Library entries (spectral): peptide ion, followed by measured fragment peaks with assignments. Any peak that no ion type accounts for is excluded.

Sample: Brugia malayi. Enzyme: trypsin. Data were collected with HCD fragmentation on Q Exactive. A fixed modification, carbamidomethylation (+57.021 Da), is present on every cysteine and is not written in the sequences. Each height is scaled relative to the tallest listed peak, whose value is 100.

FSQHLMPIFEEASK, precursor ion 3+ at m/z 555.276
101.0709 3 imm. Q
102.0551 3 imm. E
104.0529 11 imm. M
110.0713 35 imm. H
120.0806 100 imm. F
129.1021 21 y1-H2O
130.0859 11 y1-NH3
147.1124 16 y1
183.1486 26 internal-PI-CO
207.1121 2 a2
211.1434 4 internal-PI
216.1337 4 y2-H2O
217.0960 2 b2-H2O
223.1551 4 internal-HL-CO
234.1441 15 y2
241.0804 2 internal-EE-H2O
249.1224 11 internal-FE-CO
251.1500 8 internal-HL
259.0915 3 internal-EE
273.1291 2 y5-H2O^2
277.1182 17 internal-FE
287.1705 3 y3-H2O
305.1810 13 y3
307.1575 2 b5^2
335.1439 3 internal-SQH-H2O
353.1558 8 internal-SQH
406.1596 2 internal-FEE
416.2129 4 y4-H2O
421.2033 11 b7^2
434.2233 10 y4
460.7369 21 y8^2
466.2383 3 internal-SQHL
472.2291 9 a4
500.2233 8 b4
563.2643 11 y5
585.3126 7 a5
613.3085 16 b5
710.3334 42 y6
726.3369 3 b6-H2O
744.3478 24 b6
758.8754 2 y13^2
823.4127 4 y7
920.4709 17 y8
Probability correct: 99%